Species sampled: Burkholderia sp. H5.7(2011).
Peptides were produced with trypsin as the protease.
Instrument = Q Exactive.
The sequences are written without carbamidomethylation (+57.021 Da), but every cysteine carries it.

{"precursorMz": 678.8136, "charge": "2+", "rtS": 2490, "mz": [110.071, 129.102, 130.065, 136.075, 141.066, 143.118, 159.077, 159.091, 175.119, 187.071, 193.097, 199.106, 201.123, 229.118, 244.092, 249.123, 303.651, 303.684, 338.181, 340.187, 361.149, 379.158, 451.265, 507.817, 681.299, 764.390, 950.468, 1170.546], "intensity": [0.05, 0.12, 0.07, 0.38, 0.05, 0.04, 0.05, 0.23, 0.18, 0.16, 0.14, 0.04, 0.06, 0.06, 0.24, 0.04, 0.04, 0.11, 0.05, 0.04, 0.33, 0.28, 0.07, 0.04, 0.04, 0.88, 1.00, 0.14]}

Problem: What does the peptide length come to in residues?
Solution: A total of 11 residues.

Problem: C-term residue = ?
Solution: R (arginine).

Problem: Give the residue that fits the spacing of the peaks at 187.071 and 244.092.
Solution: Gap of 57.021 observed, consistent with residue mass 57.021 for glycine (G).

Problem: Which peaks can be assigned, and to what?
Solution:
175.119: y1
338.181: y2
451.265: y3
764.390: y6
950.468: y7
1170.546: y9
187.071: b2
244.092: b3
159.077: a2
340.187: int. PEL
136.075: Imm-Y
159.091: Imm-W

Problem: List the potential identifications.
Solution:
  ADGYWSPELYR (0.99)

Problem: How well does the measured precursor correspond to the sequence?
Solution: The mass error is -1.4 ppm, as the calculated m/z is 678.8146.